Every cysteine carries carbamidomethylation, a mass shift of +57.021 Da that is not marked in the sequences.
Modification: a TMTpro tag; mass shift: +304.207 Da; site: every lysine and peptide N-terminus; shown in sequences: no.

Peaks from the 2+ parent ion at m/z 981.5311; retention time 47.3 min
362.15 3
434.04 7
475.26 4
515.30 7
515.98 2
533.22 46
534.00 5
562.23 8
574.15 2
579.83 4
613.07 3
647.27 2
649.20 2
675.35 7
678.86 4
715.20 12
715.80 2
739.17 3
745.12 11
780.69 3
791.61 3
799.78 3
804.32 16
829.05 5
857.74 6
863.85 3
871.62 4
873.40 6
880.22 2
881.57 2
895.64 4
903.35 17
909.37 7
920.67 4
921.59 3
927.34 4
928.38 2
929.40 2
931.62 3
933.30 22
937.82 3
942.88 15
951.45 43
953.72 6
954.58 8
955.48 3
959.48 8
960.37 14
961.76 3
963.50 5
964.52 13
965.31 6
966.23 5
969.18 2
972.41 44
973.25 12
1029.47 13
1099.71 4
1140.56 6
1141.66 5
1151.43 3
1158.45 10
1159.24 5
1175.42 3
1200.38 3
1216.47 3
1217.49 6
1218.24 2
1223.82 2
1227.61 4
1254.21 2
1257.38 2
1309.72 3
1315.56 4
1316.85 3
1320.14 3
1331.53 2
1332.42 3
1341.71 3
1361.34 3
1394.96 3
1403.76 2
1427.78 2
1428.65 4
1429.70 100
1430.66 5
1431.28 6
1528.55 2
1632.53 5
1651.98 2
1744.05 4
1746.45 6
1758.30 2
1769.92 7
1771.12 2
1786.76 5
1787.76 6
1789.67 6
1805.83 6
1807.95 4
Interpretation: GISLEEGARPDVSATR (0.99)
Precursor error: -1.3 ppm; Intensity explained: 40%; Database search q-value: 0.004; Taxon: Homo sapiens; Measured neutral mass: 1961.048 Da; Stretches of unproven order: G7-R9, P10-D11, S13-R16
Fragment matches:
b1: 362.15
y4: 434.04
b2: 475.26
y5: 533.22
b3: 562.23
a4: 647.27
b4: 675.35
b11^2+: 715.20
y7: 745.12
b5: 804.32
b6: 933.30
y10: 1029.47
y11-H2O: 1140.56
y11-H2O isotope: 1141.66
y11: 1158.45
b9: 1217.49
b11: 1429.70
b11 isotope: 1430.66
b15-H2O: 1769.92

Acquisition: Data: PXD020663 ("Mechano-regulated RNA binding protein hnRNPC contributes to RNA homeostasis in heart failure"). Sampled organism(s): Homo sapiens. The peptides result from digestion with trypsin. Data were collected with CID fragmentation on Orbitrap Fusion Lumos. Fragment tolerance: 0.5 m/z.